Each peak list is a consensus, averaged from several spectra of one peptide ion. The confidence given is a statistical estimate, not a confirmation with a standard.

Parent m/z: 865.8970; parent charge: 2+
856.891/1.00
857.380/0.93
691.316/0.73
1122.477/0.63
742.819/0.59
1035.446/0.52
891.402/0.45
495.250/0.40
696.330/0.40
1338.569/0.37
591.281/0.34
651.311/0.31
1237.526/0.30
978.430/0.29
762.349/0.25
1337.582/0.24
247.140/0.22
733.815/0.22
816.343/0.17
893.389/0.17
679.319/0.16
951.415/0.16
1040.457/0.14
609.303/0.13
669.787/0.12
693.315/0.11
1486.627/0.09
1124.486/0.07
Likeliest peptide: VFFTNSGSEAN[Deamidated]DSQVK
How sure: 50%
Other contenders: VFFTNSGSEANDSQ[Deamidated]VK (45%)
The doubt is over which residue is modified.
Identified fragments (best match): 247.140 = b2, 495.250 = b4, 591.281 = b5-H2O, 609.303 = b5, 679.319 = b6-NH3, 691.316 = y6, 696.330 = b6, 733.815 = y14-H2O^2+, 742.819 = y14^2+, 762.349 = y7, 816.343 = y15^2+, 856.891 = precursor-H2O^2+, 857.380 = precursor-NH3^2+, 891.402 = y8, 951.415 = b9-H2O, 978.430 = y9, 1035.446 = y10, 1040.457 = b10, 1122.477 = y11, 1337.582 = y13, 1338.569 = y13 M+1

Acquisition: The sample is from Zea mays. For these spectra the fragmentation method was CID.